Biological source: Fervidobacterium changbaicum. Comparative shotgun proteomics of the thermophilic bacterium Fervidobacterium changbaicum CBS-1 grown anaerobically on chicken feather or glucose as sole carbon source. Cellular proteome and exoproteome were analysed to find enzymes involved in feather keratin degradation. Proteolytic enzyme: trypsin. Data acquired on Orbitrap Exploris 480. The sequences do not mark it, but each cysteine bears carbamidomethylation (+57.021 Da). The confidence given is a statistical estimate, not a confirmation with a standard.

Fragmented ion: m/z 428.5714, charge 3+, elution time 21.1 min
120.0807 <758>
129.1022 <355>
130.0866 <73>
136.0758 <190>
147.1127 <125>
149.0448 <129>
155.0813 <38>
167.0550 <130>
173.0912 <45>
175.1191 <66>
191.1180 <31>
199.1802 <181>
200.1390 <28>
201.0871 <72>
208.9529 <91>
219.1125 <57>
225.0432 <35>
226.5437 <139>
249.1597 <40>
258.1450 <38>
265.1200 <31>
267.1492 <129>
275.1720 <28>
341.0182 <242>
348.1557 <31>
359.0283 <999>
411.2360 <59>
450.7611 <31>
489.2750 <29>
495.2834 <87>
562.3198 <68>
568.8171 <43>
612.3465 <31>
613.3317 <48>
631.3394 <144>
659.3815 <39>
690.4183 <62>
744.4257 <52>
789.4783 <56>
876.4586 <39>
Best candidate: FFAEVKSEAKK
How sure: 0.99
Next best: none in contention
Chemical formula: C60H94N14O17 | Calculated monoisotopic mass: 1282.6921 Da | Mass error: +0.2 ppm | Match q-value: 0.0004 | Source protein: Protein translocase subunit SecE (secE, A0ABX5QRD3) | Location: 7-17 | Species: Fervidobacterium changbaicum
Ion assignments: imm(F) at 120.0807 | y1-H2O at 129.1022 | y1-NH3 at 130.0866 | y1 at 147.1127 | a2 at 267.1492 | internal FAE at 348.1557 | y8-H2O^2 at 450.7611 | y9^2 at 495.2834 | y5 at 562.3198 | y10^2 at 568.8171 | y6 at 690.4183 | y7 at 789.4783